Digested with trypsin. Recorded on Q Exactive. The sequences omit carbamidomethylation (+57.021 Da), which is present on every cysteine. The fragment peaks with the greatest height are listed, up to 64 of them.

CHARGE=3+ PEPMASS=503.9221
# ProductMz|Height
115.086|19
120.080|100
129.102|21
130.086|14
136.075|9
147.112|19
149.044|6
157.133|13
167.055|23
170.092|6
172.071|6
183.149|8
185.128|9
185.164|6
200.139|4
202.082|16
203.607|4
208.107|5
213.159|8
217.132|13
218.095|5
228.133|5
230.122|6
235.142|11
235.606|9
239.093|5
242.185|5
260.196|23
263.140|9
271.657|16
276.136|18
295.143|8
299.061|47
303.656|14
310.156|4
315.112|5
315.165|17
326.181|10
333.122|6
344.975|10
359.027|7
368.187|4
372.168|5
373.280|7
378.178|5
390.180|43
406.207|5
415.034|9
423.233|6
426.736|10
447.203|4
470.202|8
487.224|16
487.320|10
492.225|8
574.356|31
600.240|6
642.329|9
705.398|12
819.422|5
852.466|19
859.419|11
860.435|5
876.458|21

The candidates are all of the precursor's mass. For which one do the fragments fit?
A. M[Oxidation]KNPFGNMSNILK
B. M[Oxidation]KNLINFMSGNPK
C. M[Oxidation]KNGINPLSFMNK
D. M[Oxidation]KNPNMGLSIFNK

A, i.e. M[Oxidation]KNPFGNMSNILK. Matching the b and y ions to the spectrum gives 10 for A, 3 for B, 4 for C and 4 for D.

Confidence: confident
Marked peaks: 120.08 imm(F), 129.10 y1-18, 130.09 y1-17, 147.11 y1, 172.07 int(GN), 200.14 int(NI-28), 202.08 int(SN), 228.13 int(NI), 235.61 b4-17^2+, 242.19 y2-18, 260.20 y2, 276.14 b2, 315.11 int(NMS-18), 315.17 int(SNI), 326.18 b3-64, 333.12 int(NMS), 372.17 b3-18, 373.28 y3, 390.18 b3, 423.23 b4-64, 470.20 b4-17, 487.22 b4, 487.32 y4, 574.36 y5, 705.40 y6, 859.42 y8-17, 876.46 y8